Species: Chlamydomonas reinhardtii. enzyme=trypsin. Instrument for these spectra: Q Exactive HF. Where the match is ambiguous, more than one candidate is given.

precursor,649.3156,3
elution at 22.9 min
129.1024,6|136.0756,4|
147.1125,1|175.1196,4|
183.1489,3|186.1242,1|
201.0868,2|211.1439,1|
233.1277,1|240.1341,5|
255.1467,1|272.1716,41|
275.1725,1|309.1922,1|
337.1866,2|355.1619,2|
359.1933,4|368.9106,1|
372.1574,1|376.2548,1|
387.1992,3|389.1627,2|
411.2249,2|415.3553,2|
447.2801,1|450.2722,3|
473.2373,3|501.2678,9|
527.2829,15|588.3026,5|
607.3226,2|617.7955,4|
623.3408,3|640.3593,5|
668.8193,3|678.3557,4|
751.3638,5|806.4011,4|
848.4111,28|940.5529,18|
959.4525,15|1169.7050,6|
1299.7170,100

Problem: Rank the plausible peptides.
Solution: [-17.0265]-QKPIFDM[+15.9949]KDESQIDPR 99%

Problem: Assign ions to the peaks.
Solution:
175.1196	y1
272.1716	y2
387.1992	y3
959.4525	y8
617.7955	y10++
240.1341	b2
337.1866	b3
450.2722	b4
255.1467	y2-NH3
309.1922	a3
473.2373	internal-PIFD

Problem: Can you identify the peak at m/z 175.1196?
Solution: The ion y1 accounts for m/z 175.1196: the last residue (R), charge 1+.

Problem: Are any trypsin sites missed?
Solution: 1, on the C-terminal side of K8.

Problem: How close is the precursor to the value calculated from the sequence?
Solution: Error -0.1 ppm vs. calculated m/z 649.3157.

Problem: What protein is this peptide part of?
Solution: Succinate--CoA ligase [ADP-forming] subunit beta, mitochondrial (CHLRE_17g703700v5, A8IQ05), residues 261 to 276.